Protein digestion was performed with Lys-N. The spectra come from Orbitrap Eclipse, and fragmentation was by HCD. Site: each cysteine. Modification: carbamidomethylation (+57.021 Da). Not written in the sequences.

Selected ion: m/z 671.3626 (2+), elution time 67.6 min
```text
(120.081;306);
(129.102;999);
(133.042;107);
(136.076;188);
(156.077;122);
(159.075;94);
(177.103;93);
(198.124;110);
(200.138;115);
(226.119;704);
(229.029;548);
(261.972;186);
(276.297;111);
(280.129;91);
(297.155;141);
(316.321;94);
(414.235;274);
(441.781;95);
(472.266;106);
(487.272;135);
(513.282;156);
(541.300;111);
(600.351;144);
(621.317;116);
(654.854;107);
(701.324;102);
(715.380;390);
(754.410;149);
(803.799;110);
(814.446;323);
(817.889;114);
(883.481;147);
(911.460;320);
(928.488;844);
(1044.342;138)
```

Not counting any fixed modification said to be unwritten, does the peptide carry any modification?
No.

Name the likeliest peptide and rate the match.
  KVCVLDVNPQAV - near certain, 99%

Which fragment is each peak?
imm. C(cam) (133.042), internal-PQA (297.155), y4 (414.235), b4 (487.272), b9++ (513.282), b5 (600.351), b6 (715.380), b7 (814.446), b8-NH3 (911.460), b8 (928.488)

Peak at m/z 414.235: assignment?
Ion y4 is the peak at m/z 414.235: the last 4 residues (PQAV), charge 1+.

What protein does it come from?
MAGUK p55 subfamily member 2 (MPP2, Q14168), residues 466 to 477.

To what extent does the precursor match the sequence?
The calculated m/z equals 671.3634; accordingly, the error equals -1.2 ppm.